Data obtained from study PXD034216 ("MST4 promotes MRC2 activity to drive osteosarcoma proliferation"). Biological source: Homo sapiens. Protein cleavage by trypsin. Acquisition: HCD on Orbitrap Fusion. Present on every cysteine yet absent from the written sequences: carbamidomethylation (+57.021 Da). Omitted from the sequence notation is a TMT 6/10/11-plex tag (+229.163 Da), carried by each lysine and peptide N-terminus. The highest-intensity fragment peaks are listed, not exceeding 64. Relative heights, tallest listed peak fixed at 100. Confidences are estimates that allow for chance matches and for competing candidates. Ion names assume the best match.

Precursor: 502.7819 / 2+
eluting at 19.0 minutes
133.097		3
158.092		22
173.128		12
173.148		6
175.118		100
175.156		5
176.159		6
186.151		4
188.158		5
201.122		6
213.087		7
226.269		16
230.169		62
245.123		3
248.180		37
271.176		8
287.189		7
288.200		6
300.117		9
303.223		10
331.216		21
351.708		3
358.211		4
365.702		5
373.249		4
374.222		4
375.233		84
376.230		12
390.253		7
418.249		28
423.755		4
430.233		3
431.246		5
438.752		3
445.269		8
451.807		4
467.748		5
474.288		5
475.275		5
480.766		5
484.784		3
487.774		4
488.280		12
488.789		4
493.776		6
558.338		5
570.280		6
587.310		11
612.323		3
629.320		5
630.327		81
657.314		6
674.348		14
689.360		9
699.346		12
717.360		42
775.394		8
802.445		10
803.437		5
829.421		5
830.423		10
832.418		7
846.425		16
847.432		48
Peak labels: 158.09 = y1-NH3, 173.13 = internal-SL-CO, 175.12 = y1, 201.12 = internal-SL, 213.09 = internal-PD, 230.17 = tag ion, 271.18 = y2-NH3, 288.20 = y2, 300.12 = internal-SPD, 303.22 = a1, 331.22 = b1, 358.21 = y3-NH3, 375.23 = y3, 390.25 = a2, 418.25 = b2, 493.78 = p-H2O^2+, 570.28 = y5-NH3, 587.31 = y5, 612.32 = b4-H2O, 630.33 = b4, 657.31 = y6-NH3, 674.35 = y6, 689.36 = a5, 699.35 = b5-H2O, 717.36 = b5
What it could be:
1. TSPDSLR (confidence 85%)
2. something unlisted (confidence 15%)
Mods: only the fixed ones; Elemental formula: C39[13C]4H74N11[15N]O15; Calculated monoisotopic mass: 1003.5501 Da; Precursor mass error: -0.9 ppm; Bonds covered: 5 of 6; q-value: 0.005